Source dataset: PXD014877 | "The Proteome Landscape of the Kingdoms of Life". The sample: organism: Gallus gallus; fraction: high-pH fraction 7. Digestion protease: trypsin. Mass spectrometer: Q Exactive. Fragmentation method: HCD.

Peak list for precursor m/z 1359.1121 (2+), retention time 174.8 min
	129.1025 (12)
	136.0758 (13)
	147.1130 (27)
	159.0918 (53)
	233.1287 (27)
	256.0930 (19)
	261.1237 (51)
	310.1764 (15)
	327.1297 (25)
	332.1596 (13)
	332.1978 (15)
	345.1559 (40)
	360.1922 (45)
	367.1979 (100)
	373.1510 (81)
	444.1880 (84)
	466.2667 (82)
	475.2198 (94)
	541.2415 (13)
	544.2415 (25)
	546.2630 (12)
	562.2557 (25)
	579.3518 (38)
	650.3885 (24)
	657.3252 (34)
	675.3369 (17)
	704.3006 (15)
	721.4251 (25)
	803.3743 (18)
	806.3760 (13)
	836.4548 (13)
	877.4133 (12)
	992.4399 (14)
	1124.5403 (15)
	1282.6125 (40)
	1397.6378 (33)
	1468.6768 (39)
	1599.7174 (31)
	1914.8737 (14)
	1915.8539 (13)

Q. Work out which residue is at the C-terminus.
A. Lysine, i.e. K.

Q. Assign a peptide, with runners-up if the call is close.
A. AGWNAYIDNLMADGTC[Carbamidomethyl]QDAAIVGYK
Confidence: good

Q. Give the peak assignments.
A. 129.1025 [y1-H2O], 136.0758 [immonium Y], 147.1130 [y1], 159.0918 [immonium W], 310.1764 [y2], 367.1979 [y3], 466.2667 [y4], 579.3518 [y5], 650.3885 [y6], 721.4251 [y7], 836.4548 [y8], 1124.5403 [y10], 1282.6125 [y12], 1397.6378 [y13], 1468.6768 [y14], 1599.7174 [y15]

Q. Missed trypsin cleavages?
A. The peptide contains none.

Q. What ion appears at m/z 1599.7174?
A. The ion y15 accounts for m/z 1599.7174: the last 15 residues (MADGTCQDAAIVGYK), charge 1+.